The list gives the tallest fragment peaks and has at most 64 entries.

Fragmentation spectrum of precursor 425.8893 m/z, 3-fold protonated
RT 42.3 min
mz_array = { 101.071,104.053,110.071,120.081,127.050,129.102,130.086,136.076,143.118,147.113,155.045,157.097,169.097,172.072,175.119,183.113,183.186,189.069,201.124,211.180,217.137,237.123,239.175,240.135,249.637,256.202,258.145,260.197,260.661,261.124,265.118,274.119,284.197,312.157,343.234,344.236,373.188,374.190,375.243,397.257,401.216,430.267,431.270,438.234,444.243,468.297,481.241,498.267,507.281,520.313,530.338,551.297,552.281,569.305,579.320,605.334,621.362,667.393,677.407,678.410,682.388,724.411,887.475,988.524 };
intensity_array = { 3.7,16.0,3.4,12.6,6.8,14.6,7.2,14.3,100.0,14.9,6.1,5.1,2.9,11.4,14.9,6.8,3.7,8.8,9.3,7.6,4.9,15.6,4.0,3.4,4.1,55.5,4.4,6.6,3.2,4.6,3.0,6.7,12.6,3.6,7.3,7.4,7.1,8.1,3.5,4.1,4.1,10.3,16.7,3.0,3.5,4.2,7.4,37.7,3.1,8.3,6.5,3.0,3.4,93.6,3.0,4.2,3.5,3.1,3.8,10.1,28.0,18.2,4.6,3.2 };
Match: MGVTYGAQAHLK
Posterior probability: 0.99
Modifications: none; Monoisotopic mass: 1274.6441 Da; Precursor error: +1.5 ppm; Share of listed intensity explained: 18%; Source protein: Sarcosine dehydrogenase, mitochondrial (SARDH, Q9UL12); Protein's organism: Homo sapiens; Stretches of unproven order: M1-G2, A7-Q8
Matched peaks: 147.113 y1, 260.197 y2, 397.257 y3, 468.297 y4, 667.393 y6, 724.411 y7, 887.475 y8, 444.243 y8++, 988.524 y9, 189.069 b2, 129.102 y1-H2O, 130.086 y1-NH3, 579.320 y5-NH3, 101.071 Imm-Q, 104.053 Imm-M, 110.071 Imm-H, 136.076 Imm-Y

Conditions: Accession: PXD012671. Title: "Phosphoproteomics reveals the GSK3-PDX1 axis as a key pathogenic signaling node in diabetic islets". The study's record names Homo sapiens and Mus musculus. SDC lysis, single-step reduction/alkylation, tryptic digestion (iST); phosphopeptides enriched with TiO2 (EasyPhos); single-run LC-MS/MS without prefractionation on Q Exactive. Sample conditions: material: pancreatic islets. Protease for the digest: trypsin. Setup: Q Exactive, HCD.